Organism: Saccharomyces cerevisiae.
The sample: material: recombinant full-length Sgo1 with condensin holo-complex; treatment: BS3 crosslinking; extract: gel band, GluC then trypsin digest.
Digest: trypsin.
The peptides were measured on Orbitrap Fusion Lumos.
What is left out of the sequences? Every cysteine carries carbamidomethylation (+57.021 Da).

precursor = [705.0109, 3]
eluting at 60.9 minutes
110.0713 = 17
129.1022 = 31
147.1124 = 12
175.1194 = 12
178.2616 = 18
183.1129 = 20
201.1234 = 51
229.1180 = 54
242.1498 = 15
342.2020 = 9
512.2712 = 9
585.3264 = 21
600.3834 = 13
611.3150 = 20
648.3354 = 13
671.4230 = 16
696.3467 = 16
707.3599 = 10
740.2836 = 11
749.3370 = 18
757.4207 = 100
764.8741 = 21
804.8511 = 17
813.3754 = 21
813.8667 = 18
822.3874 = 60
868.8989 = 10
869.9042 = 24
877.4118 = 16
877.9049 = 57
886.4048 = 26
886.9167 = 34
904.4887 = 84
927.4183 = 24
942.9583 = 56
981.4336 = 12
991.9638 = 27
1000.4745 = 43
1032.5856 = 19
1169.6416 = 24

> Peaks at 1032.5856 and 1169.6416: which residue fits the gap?
A gap of 137.0560 fits histidine (H), residue mass 137.0589.

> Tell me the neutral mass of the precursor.
The neutral mass is 2112.011 Da, from (m/z − 1.00728) × 3.

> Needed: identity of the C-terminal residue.
Lysine, K.

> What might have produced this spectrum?
LDLQDDEDHKFPIREN(deam)K
Confidence: 90%

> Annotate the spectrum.
757.42 = y(6), 904.49 = y(7), 822.39 = y(13)^2+, 877.90 = y(14)-NH3^2+, 942.96 = y(15)^2+, 229.12 = b(2), 201.12 = a(2), 1000.47 = y(16)^2+, 129.10 = y(1)-H2O, 991.96 = y(16)-NH3^2+, 1169.64 = y(9), 813.38 = y(13)-H2O^2+, 764.87 = y(12)^2+, 585.33 = y(9)^2+, 611.32 = int(PIREN(deam)), 1032.59 = y(8), 813.87 = y(13)-NH3^2+, 110.07 = imm(H), 877.41 = y(14)-H2O^2+, 242.15 = int(LQ), 147.11 = y(1), 707.36 = y(11)^2+, 342.20 = b(3)

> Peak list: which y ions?
y1, y6, y7, y8, y9, y11, y12, y13, y15 and y16.

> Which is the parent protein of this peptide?
Condensin complex subunit 2 (BRN1, P38170), residues 619 to 635.

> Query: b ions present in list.
b2 and b3.

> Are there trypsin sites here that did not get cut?
n = 2; after K10 and R14.